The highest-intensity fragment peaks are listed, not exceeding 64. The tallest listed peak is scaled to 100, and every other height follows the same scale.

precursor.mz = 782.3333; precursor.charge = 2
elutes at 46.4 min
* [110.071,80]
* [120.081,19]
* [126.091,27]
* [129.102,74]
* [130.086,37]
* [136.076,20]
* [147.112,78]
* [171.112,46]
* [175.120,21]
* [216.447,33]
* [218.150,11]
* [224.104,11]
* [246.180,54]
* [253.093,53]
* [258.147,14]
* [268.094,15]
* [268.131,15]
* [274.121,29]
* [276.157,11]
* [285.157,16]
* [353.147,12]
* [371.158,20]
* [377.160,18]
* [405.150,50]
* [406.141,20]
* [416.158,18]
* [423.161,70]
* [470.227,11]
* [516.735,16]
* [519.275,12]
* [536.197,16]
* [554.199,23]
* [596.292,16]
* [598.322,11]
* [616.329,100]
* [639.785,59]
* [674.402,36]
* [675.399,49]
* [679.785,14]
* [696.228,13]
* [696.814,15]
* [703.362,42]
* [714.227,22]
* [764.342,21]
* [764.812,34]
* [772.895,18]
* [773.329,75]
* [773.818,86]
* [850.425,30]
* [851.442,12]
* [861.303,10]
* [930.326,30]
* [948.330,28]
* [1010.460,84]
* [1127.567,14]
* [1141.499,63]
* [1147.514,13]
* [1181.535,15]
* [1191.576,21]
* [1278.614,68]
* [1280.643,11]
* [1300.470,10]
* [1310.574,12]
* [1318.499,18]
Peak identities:
  147.11 y1
  246.18 y2
  519.28 y5
  616.33 y6
  703.36 y7
  850.43 y8
  1010.46 y9
  1141.50 y10
  639.79 y11(2+)
  696.81 y12(2+)
  423.16 b3
  554.20 b4
  714.23 b5
  861.30 b6
  948.33 b7
  1318.50 b11
  129.10 y1-18
  130.09 y1-17
  598.32 y6-18
  268.09 b2-18
  405.15 b3-18
  406.14 b3-17
  536.20 b4-18
  696.23 b5-18
  930.33 b7-18
  1300.47 b11-18
  773.33 parent-18(2+)
  773.82 parent-17(2+)
  371.16 internal PGSE
  470.23 internal PGSEV
  110.07 imm H
  120.08 imm F
Interpretation: (ac)-ENHMC(cam)FSPGSEVK
Probability correct: 0.75
Neutral mass: 1562.652 Da

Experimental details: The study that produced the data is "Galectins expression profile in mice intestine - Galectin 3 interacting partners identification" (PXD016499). The sample is from Mus musculus. The sample: strain: C57BL/6; material: jejunum enterocytes. The proteins were cleaved with trypsin. Fragment ions were generated by HCD.